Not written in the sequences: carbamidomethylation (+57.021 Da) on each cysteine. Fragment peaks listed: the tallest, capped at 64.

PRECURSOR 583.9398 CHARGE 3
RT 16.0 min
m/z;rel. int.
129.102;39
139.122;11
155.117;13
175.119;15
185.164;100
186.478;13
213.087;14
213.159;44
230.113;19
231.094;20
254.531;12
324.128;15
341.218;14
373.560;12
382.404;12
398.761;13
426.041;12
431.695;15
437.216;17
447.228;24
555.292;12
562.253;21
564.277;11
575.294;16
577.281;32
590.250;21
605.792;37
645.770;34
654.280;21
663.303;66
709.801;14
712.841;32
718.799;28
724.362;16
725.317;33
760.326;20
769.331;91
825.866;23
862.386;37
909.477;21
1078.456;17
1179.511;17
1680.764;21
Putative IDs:
1. VLTEQTSEHYDASNR | 99%
Mass error: +0.6 ppm
Share of listed intensity explained: 58%
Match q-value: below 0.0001
Protein: E3 ubiquitin-protein ligase (CELE_F10G7.10, A0A5S9MML0)
Residues: 312-326
Precursor neutral mass: 1748.798 Da
Order not fixed by the main ion series: S7-E8, A12-N14
What each peak is: y_1 = 175.119, y_4 = 447.228, y_5 = 562.253, y_6 = 725.317, y_7 = 862.386, y_7(2+) = 431.695, y_9 = 1078.456, y_10 = 1179.511, y_10(2+) = 590.250, y_11(2+) = 654.280, y_12(2+) = 718.799, y_13(2+) = 769.331, y_14(2+) = 825.866, b_2 = 213.159, y_11-NH3(2+) = 645.770, y_12-H2O(2+) = 709.801, y_13-H2O(2+) = 760.326, a_2 = 185.164, internal-TE-H2O = 213.087, internal-QT = 230.113, internal-TE = 231.094

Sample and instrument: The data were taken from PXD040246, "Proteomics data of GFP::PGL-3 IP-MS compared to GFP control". The biological source of the sample is Caenorhabditis elegans. Conditions of this sample: material: embryos; treatment: heat stress (26 °C); extract: GFP-Trap immunoprecipitation. Enzymatic digestion was performed using trypsin. Peptides were fragmented with HCD and the spectra were recorded on Orbitrap Exploris 480.